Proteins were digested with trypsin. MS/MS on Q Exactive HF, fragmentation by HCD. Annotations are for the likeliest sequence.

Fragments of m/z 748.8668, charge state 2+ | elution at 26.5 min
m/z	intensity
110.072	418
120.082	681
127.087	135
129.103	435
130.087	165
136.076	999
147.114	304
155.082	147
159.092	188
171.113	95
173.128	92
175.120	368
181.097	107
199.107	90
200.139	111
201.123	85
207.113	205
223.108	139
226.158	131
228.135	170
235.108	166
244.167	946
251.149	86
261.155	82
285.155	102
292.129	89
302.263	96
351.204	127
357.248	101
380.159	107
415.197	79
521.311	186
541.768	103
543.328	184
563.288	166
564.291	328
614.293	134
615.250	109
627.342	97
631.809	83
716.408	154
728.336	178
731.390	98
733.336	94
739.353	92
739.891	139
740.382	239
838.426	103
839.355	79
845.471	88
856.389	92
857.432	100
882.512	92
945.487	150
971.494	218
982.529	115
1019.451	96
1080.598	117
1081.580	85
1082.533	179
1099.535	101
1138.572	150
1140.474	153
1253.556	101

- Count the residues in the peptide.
  The peptide has 12 residues.

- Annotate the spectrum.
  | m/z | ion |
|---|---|
| 147.114 | y1 |
| 244.167 | y2 |
| 357.248 | y3 |
| 971.494 | y8 |
| 1099.535 | y9 |
| 631.809 | y10++ |
| 235.108 | b2 |
| 1140.474 | b9 |
| 1253.556 | b10 |
| 129.103 | y1-H2O |
| 130.087 | y1-NH3 |
| 1082.533 | y9-NH3 |
| 541.768 | y9-NH3++ |
| 380.159 | b3-H2O |
| 207.113 | a2 |
| 251.149 | internal HI |
| 292.129 | internal YQ |
| 110.072 | imm H |
| 120.082 | imm F |
| 136.076 | imm Y |

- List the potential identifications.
  FSYQNSEFHIPK (confidence 0.99)

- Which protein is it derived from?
  Low affinity immunoglobulin gamma Fc region receptor III-A (LOC100051526, F7DJH2), residues 150 to 161.

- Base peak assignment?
  The signal at m/z 136.076 is annotated imm Y: the immonium ion of tyrosine.

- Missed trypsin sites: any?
  No missed cleavages.